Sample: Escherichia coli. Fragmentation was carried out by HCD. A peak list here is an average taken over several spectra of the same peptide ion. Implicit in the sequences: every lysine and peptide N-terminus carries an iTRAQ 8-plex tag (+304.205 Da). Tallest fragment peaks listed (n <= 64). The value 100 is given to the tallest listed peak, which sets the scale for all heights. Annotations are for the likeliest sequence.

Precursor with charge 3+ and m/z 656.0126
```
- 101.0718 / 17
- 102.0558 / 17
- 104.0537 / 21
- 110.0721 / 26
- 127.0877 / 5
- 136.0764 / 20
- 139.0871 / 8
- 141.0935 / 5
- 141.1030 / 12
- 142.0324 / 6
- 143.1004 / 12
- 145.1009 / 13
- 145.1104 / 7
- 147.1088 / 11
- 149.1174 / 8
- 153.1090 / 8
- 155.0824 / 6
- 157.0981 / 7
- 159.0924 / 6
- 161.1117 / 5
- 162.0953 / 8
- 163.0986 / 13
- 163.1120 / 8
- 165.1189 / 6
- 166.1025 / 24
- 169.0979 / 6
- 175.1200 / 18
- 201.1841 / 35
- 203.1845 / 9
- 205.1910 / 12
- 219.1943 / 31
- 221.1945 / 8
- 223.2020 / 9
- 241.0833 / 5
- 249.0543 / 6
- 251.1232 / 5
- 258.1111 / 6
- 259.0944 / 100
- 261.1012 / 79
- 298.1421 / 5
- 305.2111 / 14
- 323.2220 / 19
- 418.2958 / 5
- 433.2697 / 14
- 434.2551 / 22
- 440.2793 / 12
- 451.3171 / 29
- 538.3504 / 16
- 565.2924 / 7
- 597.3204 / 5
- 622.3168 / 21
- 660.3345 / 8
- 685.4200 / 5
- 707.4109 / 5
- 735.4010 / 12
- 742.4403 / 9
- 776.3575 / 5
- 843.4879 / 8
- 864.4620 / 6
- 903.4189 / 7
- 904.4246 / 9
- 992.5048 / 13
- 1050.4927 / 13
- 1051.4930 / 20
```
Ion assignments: y1 = 451.3171, b1 = 434.2551, b3 = 622.3168, immonium M = 104.0537, immonium Q = 101.0718, immonium E = 102.0558, y2 = 538.3504, tag ion = 305.2111, b6 = 992.5048, b4 = 735.4010, y4 = 742.4403, y5 = 843.4879, b2 = 565.2924, a4 = 707.4109, y3 = 685.4200
Ranked matches:
1. EMGLQEMTGFSK: 0.99
Theoretical neutral mass: 1965.0161 Da | Intensity explained: 24% | Backbone bonds with an ion: 10 of 11 | From protein: Uncharacterized protein YibL (yibL, P0ADK8) | Taxon: Escherichia coli